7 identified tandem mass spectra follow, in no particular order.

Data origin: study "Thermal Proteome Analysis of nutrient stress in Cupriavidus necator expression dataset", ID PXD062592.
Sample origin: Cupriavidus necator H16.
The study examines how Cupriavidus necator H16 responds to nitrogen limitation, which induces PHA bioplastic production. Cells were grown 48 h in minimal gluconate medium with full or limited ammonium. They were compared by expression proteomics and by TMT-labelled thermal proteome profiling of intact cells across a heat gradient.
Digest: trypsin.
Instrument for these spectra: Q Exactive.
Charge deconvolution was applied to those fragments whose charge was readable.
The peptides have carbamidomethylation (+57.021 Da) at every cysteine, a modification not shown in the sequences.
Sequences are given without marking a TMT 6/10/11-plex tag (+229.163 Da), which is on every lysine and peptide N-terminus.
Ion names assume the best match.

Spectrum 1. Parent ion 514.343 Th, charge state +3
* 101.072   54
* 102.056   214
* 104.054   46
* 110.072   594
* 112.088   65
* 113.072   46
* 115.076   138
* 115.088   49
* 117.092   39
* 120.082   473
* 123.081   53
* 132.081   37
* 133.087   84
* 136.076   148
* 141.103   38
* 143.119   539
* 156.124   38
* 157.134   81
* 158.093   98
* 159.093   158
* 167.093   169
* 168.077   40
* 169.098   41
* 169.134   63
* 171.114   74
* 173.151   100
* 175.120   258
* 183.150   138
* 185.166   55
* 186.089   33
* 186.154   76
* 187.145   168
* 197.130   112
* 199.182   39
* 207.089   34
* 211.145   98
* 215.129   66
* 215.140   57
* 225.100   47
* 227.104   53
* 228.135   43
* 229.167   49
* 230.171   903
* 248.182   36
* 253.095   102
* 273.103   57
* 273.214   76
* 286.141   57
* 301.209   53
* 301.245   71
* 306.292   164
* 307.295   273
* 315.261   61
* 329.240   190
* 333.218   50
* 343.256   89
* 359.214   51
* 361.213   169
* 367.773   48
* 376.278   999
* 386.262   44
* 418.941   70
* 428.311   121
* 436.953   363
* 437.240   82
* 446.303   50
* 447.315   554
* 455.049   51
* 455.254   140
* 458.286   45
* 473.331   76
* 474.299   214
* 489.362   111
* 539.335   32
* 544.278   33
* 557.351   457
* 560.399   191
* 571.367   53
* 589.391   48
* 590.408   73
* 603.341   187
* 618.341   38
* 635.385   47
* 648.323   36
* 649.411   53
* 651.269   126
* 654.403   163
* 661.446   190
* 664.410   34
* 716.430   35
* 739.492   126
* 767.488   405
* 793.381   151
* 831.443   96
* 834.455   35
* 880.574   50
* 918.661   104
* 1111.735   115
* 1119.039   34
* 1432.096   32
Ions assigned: 102.06 -> immonium E | 230.17 -> intact tag | 301.25 -> a1 | 329.24 -> b1 | 376.28 -> y1 | 428.31 -> b2 | 447.32 -> y2 | 557.35 -> b3 | 560.40 -> y3 | 654.40 -> b4 | 661.45 -> y4 | 739.49 -> a5 | 767.49 -> b5 | 880.57 -> b6
Top candidate: VVEPLITLAK
Confidence: 99%
Mods: only the fixed ones; Species: Cupriavidus necator

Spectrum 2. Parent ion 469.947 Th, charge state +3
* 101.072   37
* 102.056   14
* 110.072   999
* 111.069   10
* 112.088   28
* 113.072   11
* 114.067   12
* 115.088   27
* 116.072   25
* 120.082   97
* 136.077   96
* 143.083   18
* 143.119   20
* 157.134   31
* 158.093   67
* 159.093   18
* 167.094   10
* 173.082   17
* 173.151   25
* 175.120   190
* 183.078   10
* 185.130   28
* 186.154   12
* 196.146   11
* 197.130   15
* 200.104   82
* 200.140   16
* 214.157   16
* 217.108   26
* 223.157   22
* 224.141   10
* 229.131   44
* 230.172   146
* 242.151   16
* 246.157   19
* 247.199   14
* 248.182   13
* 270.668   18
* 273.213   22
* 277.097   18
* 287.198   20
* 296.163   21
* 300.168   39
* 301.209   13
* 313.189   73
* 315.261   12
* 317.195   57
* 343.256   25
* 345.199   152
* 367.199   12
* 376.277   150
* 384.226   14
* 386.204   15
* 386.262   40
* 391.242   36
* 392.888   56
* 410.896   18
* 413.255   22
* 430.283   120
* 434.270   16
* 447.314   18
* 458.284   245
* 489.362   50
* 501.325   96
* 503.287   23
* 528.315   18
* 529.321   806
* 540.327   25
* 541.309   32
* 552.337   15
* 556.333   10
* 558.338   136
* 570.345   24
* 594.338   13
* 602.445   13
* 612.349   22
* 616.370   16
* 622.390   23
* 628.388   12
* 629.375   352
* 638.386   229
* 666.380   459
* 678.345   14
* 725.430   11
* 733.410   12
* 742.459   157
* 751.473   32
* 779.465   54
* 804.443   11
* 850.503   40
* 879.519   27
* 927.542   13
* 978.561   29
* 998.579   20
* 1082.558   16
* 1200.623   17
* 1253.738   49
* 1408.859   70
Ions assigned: 101.07 -> immonium Q | 110.07 -> immonium H | 112.09 -> immonium R-NH3 | 115.09 -> AA-CO internal | 143.08 -> AA internal | 157.13 -> LA-CO internal | 158.09 -> y1-NH3 | 175.12 -> y1 | 185.13 -> LA internal | 200.10 -> AQ internal | 214.16 -> QL-CO internal | 229.13 -> y2-NH3 | 230.17 -> intact tag | 242.15 -> QL internal | 246.16 -> y2 | 300.17 -> y3-NH3 | 313.19 -> LAQ internal | 317.20 -> y3 | 345.20 -> b1 | 384.23 -> AQLA internal | 413.26 -> y4-NH3 | 430.28 -> y4 | 458.28 -> b2 | 501.33 -> a3 | 529.32 -> b3 | 541.31 -> y5-NH3 | 558.34 -> y5 | 612.35 -> y6-NH3 | 629.38 -> y6 | 638.39 -> a4 | 666.38 -> b4 | 725.43 -> y7-NH3 | 742.46 -> y7 | 751.47 -> a5 | 779.47 -> b5 | 850.50 -> b6 | 879.52 -> y8 | 978.56 -> b7
Top candidate: DLAHLAQLAAR
Confidence: 99%
Mods: only the fixed ones

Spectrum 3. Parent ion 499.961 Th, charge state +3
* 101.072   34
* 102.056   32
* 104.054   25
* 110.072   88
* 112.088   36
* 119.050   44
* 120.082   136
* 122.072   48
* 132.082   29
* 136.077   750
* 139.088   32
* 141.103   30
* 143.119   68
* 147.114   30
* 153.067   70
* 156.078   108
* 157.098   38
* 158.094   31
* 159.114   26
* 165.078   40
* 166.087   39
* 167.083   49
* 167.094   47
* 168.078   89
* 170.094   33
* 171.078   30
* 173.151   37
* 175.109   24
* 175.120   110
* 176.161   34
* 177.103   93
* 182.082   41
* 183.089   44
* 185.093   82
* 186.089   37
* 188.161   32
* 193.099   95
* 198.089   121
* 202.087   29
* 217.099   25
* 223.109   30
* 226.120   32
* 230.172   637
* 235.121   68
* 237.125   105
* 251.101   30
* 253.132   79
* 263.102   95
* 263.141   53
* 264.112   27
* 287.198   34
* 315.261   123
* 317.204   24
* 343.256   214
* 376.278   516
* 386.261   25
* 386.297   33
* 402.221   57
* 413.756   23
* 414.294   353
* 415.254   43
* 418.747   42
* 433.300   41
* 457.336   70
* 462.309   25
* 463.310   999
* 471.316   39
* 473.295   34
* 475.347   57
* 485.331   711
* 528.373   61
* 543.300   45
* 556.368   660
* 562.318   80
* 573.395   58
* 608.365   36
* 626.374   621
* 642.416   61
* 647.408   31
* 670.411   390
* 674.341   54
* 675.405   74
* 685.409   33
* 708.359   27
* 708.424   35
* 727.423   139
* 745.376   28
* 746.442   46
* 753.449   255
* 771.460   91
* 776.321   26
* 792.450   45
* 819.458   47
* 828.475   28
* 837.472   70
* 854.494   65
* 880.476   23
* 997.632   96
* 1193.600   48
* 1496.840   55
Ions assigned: 136.08 -> immonium Y | 158.09 -> AN-CO internal | 186.09 -> AN internal | 230.17 -> intact tag | 315.26 -> a1 | 343.26 -> b1 | 376.28 -> y1 | 386.30 -> a2 | 414.29 -> b2 | 457.34 -> a3 | 463.31 -> y2 | 485.33 -> b3 | 528.37 -> a4 | 556.37 -> b4 | 608.37 -> y3-H2O | 626.37 -> y3 | 642.42 -> a5 | 670.41 -> b5 | 727.42 -> y4 | 753.45 -> b6-H2O | 771.46 -> b6 | 828.48 -> y5 | 854.49 -> b7-H2O
Top candidate: IAAANTTYSK
Confidence: 99%
Mods: only the fixed ones

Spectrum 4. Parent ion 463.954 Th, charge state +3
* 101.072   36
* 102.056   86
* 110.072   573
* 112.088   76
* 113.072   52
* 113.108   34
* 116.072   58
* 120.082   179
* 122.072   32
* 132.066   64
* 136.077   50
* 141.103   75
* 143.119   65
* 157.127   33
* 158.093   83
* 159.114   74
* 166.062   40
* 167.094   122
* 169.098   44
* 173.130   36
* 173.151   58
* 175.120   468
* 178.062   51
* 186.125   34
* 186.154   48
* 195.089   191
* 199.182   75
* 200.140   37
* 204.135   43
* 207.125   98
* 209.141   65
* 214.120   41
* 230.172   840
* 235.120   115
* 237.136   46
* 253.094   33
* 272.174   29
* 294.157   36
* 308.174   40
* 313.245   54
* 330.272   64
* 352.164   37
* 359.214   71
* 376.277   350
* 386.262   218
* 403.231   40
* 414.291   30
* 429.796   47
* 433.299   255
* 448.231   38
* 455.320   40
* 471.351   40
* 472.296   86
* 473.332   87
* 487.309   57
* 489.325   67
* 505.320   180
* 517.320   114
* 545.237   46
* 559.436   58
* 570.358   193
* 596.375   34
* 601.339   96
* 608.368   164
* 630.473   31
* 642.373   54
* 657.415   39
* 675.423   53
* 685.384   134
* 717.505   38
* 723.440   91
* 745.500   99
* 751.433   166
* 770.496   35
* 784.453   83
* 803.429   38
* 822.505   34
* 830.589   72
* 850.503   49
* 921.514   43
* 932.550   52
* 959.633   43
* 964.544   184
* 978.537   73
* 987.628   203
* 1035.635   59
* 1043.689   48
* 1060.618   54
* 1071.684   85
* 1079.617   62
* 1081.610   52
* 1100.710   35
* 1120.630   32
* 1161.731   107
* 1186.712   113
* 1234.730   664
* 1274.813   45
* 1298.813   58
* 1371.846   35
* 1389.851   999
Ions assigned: 102.06 -> immonium E | 112.09 -> immonium R-NH3 | 158.09 -> y1-NH3 | 175.12 -> y1 | 230.17 -> intact tag | 403.23 -> y3 | 429.80 -> b4 2+ | 559.44 -> a1 | 608.37 -> b7 2+ | 630.47 -> a2 | 717.51 -> a3 | 745.50 -> b3 | 803.43 -> y7 | 959.63 -> a5 | 987.63 -> b5 | 1100.71 -> b6 | 1389.85 -> precursor
Top candidate: KASIELDR
Confidence: 90%
Mods: only the fixed ones; Species: Cupriavidus necator

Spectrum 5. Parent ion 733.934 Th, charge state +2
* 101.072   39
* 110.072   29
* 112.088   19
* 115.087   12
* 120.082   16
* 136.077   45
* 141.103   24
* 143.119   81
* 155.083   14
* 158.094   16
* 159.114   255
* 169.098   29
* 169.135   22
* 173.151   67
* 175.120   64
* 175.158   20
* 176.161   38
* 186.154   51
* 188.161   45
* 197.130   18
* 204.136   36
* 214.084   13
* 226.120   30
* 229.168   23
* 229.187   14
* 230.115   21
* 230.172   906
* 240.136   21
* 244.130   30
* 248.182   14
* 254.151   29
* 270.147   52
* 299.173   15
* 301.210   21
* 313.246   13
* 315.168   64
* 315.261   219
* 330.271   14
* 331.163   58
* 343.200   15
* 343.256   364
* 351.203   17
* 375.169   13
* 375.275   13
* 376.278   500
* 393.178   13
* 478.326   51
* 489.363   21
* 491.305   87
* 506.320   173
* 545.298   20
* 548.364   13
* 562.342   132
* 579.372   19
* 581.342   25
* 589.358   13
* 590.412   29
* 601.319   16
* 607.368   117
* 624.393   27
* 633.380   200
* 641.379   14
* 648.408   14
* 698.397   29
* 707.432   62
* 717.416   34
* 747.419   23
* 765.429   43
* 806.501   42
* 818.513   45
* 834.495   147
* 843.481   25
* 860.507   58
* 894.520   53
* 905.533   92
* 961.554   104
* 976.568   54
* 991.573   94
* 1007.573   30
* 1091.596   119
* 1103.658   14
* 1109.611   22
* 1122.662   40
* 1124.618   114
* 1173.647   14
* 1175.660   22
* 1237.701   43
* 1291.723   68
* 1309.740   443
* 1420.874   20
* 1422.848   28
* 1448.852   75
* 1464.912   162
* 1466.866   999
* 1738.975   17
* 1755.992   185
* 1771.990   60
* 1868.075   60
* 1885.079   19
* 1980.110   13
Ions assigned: 101.07 -> immonium Q | 136.08 -> immonium Y | 230.17 -> intact tag | 299.17 -> QVA internal | 315.26 -> a1 | 343.26 -> b1 | 375.17 -> YTQ-H2O internal | 376.28 -> y1 | 393.18 -> YTQ internal | 478.33 -> a2 | 491.31 -> y2 | 506.32 -> b2 | 562.34 -> y3 | 579.37 -> a3 | 589.36 -> b3-H2O | 607.37 -> b3 | 633.38 -> y4 | 717.42 -> b4-H2O | 806.50 -> a5 | 834.50 -> b5 | 843.48 -> y6-NH3 | 860.51 -> y6 | 905.53 -> b6 | 961.55 -> y7 | 976.57 -> b7 | 1091.60 -> b8 | 1124.62 -> y8 | 1466.87 -> precursor
Top candidate: LYTQVAADK
Confidence: 99%
Mods: only the fixed ones; Species: Cupriavidus necator

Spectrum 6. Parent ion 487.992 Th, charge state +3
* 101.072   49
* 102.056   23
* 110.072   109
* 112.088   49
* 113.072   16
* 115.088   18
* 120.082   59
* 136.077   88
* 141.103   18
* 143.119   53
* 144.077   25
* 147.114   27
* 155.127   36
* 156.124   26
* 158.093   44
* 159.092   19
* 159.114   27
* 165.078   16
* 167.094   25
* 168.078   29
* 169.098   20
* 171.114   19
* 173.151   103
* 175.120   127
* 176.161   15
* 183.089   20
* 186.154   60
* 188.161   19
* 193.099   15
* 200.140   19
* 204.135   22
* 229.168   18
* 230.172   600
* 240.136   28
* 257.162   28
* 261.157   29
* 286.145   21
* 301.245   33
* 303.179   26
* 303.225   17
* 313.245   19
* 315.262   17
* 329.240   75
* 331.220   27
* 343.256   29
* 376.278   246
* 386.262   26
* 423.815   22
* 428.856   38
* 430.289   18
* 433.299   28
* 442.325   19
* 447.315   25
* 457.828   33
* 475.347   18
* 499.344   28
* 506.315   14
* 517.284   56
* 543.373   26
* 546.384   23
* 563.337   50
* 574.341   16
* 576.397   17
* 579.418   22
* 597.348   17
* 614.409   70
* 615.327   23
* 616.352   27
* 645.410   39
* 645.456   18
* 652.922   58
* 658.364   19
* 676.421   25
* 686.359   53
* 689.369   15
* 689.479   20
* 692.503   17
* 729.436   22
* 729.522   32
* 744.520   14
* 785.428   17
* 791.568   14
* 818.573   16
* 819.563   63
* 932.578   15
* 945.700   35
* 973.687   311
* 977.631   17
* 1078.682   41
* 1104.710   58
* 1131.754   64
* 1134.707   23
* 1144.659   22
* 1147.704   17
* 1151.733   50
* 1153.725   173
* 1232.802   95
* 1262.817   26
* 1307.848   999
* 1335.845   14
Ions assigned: 102.06 -> immonium E | 230.17 -> intact tag | 303.23 -> a1 | 331.22 -> b1 | 376.28 -> y1 | 423.82 -> y3 2+ | 517.28 -> b3 | 616.35 -> b4 | 729.44 -> b5 | 945.70 -> y4 | 1131.75 -> y6
Top candidate: TGEVLKK
Confidence: 90%
Mods: only the fixed ones; Species: Cupriavidus necator

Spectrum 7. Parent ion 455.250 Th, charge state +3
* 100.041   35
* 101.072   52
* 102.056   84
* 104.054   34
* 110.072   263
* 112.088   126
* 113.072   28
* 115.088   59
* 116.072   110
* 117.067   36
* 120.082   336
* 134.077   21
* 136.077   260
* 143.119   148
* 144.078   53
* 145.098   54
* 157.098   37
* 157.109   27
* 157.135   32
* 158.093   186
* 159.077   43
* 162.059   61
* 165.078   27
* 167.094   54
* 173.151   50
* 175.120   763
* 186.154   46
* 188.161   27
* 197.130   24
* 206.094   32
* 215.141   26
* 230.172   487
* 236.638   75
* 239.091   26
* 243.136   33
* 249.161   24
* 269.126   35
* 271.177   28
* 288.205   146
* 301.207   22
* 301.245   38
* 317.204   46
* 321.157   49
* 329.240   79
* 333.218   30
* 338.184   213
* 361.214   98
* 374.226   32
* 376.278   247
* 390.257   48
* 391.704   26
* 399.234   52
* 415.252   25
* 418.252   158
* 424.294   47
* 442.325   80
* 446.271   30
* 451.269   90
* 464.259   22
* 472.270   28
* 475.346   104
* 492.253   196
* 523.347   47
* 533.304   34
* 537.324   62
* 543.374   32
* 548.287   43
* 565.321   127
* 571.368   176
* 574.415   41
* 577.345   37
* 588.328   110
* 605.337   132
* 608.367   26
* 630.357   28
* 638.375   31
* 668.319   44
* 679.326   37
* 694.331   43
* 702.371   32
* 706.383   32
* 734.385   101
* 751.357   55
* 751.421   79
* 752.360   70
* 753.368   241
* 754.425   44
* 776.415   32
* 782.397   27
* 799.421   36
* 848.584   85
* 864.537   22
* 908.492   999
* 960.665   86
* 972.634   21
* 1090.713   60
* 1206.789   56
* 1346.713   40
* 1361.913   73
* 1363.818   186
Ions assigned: 110.07 -> immonium H | 112.09 -> immonium R-NH3 | 120.08 -> immonium F | 136.08 -> immonium Y | 157.11 -> y1-H2O | 158.09 -> y1-NH3 | 175.12 -> y1 | 230.17 -> intact tag | 271.18 -> y2-NH3 | 288.21 -> y2 | 317.20 -> b1 | 390.26 -> a2 | 391.70 -> y6-NH3 2+ | 418.25 -> b2 | 451.27 -> y3 | 537.32 -> a3 | 565.32 -> b3 | 588.33 -> y4 | 702.37 -> y5 | 776.42 -> b5 | 782.40 -> y6-NH3 | 799.42 -> y6
Top candidate: STFPNHYIR
Confidence: 99%
Mods: only the fixed ones